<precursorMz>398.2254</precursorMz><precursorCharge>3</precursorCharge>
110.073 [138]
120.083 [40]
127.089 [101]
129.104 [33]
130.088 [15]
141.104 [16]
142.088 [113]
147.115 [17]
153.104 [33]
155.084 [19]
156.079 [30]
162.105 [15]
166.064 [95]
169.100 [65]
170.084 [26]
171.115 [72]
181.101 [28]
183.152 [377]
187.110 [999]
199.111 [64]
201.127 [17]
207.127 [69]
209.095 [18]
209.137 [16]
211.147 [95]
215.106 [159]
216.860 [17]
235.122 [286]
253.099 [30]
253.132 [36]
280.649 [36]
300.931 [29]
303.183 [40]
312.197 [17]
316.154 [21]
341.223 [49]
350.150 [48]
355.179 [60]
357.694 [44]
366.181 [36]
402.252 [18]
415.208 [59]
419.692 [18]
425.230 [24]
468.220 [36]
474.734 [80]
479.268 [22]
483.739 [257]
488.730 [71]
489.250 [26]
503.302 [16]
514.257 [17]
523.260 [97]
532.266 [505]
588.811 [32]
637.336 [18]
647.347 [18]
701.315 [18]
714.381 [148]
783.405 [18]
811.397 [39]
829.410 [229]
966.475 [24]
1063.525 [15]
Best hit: LHDIPNTVQR
Confidence: probable
PTMs: none; Share of listed intensity explained: 5%; Cleavages seen: 5 of 9; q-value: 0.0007; Source protein: Orotidine 5'-phosphate decarboxylase (pyrF, A0A2X0SGG8); Taxon: Brochothrix thermosphacta; Neutral mass: 1191.654 Da; Order taken from the database: L1-D3, P5-N6, Q9-R10
Fragment matches:
110.073  imm(H)
303.183  y2
366.181  b3
402.252  y3
479.268  b4
503.302  y4

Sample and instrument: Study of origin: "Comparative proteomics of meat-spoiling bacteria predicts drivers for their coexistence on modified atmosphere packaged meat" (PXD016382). Experimental condition: material: bacterial cells; medium: meat simulation medium; time: exponential growth phase. Proteins were cut into peptides with trypsin. Mass spectrometer Q Exactive HF-X, fragmentation HCD.